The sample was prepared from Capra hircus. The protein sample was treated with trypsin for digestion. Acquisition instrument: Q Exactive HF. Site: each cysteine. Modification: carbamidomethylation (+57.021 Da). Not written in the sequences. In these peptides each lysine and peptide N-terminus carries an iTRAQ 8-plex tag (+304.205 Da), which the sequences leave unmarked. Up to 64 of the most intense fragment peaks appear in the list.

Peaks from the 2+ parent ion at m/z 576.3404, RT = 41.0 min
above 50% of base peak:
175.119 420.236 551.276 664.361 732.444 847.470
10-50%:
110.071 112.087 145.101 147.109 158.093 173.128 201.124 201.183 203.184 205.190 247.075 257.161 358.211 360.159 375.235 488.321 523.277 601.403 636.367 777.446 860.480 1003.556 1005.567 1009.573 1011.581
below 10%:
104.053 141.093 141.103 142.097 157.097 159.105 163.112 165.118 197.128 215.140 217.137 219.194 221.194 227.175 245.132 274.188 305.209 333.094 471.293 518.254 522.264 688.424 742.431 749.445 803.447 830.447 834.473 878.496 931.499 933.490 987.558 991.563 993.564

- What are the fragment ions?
  175.119 y1; 274.188 y2; 375.235 y3; 488.321 y4; 601.403 y5; 732.444 y6; 420.236 b1; 551.276 b2; 664.361 b3; 777.446 b4; 878.496 b5; 158.093 y1-NH3; 257.161 y2-NH3; 358.211 y3-NH3; 471.293 y4-NH3; 860.480 b5-H2O; 523.277 a2; 636.367 a3; 173.128 int(TV-CO); 197.128 int(LT-H2O); 201.124 int(TV); 215.140 int(LT); 217.137 int(ML-CO); 227.175 int(LL); 245.132 int(ML); 104.053 immonium M; 112.087 immonium R-NH3

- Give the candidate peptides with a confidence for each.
  1) DMLLTVR, secure, 99%